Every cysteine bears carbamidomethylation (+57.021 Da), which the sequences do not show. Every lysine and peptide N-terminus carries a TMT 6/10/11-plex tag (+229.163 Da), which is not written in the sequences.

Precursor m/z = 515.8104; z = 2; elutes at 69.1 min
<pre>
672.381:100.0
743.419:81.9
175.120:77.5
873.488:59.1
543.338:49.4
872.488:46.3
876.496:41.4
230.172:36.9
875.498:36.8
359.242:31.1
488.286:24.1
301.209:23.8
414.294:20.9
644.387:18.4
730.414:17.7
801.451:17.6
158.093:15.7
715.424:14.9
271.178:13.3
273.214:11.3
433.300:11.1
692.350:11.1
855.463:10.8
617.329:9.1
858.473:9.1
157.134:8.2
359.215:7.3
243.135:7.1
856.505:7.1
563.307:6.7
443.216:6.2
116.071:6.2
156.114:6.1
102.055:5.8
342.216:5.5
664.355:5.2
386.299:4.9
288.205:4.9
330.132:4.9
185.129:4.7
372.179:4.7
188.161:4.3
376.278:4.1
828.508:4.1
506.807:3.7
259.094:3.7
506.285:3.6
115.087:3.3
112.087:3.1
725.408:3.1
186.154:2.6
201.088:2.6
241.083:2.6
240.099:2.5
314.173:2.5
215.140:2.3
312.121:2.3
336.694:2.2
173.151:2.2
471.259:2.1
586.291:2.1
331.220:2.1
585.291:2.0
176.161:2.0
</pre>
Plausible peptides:
1. AIEEAIR, probability 0.70
2. AIEAEIR, probability 0.05
Assignments (best match): 102.055: E immonium | 112.087: R-NH3 immonium | 157.134: int AI-CO | 158.093: y1-NH3 | 175.120: y1 | 185.129: int AI | 201.088: int EA | 215.140: int IE-CO | 230.172: tag ion | 241.083: int EE-H2O | 243.135: int IE | 259.094: int EE | 271.178: y2-NH3 | 273.214: a1 | 288.205: y2 | 301.209: b1 | 312.121: int EEA-H2O | 314.173: int EAI | 330.132: int EEA | 342.216: y3-NH3 | 359.242: y3 | 372.179: int IEE | 386.299: a2 | 414.294: b2 | 443.216: int IEEA | 471.259: y4-NH3 | 488.286: y4 | 506.807: prec-H2O 2+ | 543.338: b3 | 617.329: y5 | 644.387: a4 | 672.381: b4 | 715.424: a5 | 725.408: b5-H2O | 730.414: y6 | 743.419: b5 | 828.508: a6 | 856.505: b6

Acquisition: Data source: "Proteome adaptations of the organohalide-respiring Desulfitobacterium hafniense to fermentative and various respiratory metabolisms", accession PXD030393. The sample comes from Desulfitobacterium hafniense DCB-2. Sample details: strain: DCB-2; material: cells; extract: OFF-Gel peptide fraction; fraction: 01. Enzyme: trypsin. Acquired on Orbitrap Fusion Lumos with HCD.